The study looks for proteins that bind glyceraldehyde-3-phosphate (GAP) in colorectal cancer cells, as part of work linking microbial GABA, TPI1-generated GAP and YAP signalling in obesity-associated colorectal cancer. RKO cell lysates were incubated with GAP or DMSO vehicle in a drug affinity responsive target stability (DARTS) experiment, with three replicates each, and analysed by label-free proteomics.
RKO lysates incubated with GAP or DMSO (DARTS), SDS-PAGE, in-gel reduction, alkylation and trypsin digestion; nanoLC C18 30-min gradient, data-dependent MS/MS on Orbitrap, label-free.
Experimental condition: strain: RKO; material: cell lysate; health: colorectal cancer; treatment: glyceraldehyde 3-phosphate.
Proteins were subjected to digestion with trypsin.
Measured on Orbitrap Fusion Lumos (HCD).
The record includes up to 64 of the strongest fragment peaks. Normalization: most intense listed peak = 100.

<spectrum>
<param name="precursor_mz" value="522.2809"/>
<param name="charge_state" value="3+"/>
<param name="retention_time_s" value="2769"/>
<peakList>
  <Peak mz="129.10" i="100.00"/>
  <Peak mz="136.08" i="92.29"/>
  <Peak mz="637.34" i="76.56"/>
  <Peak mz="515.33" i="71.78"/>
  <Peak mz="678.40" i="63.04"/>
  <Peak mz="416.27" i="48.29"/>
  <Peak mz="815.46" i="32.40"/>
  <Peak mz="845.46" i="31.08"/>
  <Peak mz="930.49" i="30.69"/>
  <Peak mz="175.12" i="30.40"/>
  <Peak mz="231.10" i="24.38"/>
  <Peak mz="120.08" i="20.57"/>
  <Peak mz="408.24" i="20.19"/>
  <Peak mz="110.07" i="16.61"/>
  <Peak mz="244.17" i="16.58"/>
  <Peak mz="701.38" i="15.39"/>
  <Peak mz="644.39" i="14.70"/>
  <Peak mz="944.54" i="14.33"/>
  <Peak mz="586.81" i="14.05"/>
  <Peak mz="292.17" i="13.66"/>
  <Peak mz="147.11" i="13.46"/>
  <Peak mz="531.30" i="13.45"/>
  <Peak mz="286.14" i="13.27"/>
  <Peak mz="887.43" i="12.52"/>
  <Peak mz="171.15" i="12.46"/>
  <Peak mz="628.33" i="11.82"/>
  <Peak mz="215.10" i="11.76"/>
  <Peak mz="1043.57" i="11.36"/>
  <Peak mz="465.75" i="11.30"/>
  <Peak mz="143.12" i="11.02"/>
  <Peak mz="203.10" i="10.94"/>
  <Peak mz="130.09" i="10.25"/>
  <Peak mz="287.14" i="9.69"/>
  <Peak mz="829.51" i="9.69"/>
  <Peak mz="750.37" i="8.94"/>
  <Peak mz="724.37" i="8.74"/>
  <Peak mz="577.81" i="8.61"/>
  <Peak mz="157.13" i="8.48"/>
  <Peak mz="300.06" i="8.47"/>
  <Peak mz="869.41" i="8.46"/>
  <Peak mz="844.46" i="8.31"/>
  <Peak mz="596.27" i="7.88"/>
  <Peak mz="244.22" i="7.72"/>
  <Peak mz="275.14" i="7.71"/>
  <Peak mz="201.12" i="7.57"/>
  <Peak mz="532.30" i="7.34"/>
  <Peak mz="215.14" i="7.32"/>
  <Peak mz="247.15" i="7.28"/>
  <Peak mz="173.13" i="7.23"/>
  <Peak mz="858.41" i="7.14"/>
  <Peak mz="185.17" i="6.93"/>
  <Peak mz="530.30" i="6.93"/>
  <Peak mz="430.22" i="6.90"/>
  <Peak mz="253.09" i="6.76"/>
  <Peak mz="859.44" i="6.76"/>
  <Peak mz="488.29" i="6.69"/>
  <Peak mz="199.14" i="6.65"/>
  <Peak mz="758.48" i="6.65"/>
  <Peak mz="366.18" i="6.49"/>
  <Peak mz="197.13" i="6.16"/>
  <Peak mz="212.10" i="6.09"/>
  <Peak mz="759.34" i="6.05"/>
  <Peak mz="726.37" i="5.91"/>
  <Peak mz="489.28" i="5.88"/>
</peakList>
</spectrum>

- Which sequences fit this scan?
  YKTQ(deam)IDHYVGIAR, confident, 98%

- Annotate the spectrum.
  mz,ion
175.12,y1
416.27,y4
515.33,y5
678.40,y6
815.46,y7
408.24,y7++
930.49,y8
465.75,y8++
1043.57,y9
586.81,y10++
637.34,y11++
701.38,y12++
292.17,b2
750.37,b6
887.43,b7
577.81,y10-H2O++
628.33,y11-H2O++
275.14,b2-NH3
869.41,b7-H2O
859.44,a7
203.10,int. TQ(deam)-CO
231.10,int. TQ(deam)
253.09,int. DH
366.18,int. IDH
110.07,H immonium
136.08,Y immonium

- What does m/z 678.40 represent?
  The peak at m/z 678.40 is y6: the last 6 residues (YVGIAR), charge 1+.